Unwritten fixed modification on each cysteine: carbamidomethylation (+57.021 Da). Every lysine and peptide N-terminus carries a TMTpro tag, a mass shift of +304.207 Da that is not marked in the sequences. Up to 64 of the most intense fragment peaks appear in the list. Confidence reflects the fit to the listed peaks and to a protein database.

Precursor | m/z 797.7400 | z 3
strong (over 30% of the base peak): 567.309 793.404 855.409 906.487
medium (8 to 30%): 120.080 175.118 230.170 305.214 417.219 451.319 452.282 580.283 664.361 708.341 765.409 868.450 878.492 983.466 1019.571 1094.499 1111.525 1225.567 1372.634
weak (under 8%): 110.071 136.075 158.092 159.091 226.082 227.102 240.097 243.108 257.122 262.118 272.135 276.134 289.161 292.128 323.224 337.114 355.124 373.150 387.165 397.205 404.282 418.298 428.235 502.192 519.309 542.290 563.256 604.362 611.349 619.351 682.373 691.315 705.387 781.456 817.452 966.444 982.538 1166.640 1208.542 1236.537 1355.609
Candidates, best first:
1) FDPELLFNQQFQYQNR (prob. 99%)
Mods: only the fixed ones
Molecular formula: C104[13C]7H160N26[15N]2O31
Calculated monoisotopic mass: 2390.1980 Da
Precursor mass error: +0.1 ppm
Share of listed intensity explained: 80%
Cleavages seen: 15 of 15
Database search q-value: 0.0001
From protein: Prostaglandin G/H synthase 2 (Ptgs2, Q05769)
Position in protein: 347-362
Protein's organism: Mus musculus
Precursor neutral mass: 2390.198 Da
Stretches of unproven order: none
Fragment assignments:
* 793.404 = b4
* 567.309 = b2
* 906.487 = b5
* 855.409 = y6
* 120.080 = immonium F
* 1225.567 = y9
* 983.466 = y7
* 580.283 = y4
* 708.341 = y5
* 1019.571 = b6
* 452.282 = b1
* 1111.525 = y8
* 1372.634 = y10
* 175.118 = y1
* 878.492 = a5
* 765.409 = a4
* 305.214 = cleaved tag
* 664.361 = b3
* 1094.499 = y8-NH3
* 417.219 = y3
* 289.161 = y2
* 136.075 = immonium Y
* 1208.542 = y9-NH3
* 1355.609 = y10-NH3
* 227.102 = int. PE
* 966.444 = y7-NH3
* 243.108 = int. NQ
* 276.134 = int. QF
* 691.315 = y5-NH3
* 272.135 = y2-NH3
* 292.128 = int. QY
* 563.256 = y4-NH3
* 262.118 = int. FN
* 158.092 = y1-NH3
* 257.122 = int. QQ
* 1166.640 = b7

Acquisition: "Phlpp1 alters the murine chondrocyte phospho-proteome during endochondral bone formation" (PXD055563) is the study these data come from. Sampled organism(s): Mus musculus. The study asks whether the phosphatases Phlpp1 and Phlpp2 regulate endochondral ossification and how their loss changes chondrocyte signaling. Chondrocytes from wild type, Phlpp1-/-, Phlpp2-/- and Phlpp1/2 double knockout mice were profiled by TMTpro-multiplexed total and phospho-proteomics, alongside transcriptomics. Proteins were digested with trypsin. The instrument used was Orbitrap Fusion Lumos.